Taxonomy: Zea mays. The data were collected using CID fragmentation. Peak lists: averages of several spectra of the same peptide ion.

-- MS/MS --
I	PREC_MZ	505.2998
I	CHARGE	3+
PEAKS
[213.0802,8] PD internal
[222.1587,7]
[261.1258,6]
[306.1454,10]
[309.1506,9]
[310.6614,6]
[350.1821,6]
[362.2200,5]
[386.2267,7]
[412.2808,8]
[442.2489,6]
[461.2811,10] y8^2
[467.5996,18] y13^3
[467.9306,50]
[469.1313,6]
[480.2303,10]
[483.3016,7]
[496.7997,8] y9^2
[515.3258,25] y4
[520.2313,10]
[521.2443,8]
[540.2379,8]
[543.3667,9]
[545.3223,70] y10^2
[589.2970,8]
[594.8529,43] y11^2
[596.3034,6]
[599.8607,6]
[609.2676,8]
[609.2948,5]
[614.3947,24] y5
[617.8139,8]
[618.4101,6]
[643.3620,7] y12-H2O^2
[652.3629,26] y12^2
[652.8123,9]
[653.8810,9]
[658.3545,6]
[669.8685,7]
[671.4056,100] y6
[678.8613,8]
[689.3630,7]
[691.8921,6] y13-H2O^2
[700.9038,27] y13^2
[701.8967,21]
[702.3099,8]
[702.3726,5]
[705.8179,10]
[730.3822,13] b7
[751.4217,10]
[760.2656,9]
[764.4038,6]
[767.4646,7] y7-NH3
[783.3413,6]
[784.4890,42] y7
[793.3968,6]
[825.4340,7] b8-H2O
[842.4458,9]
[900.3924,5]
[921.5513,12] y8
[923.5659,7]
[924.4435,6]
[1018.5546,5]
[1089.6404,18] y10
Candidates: {"LPDVPAHLGVNIIR": "99%"}
Modifications: none
Molecular formula: C69H116N20O18
Share of listed intensity explained: 55%
Order not fixed by the main ion series: N11-R14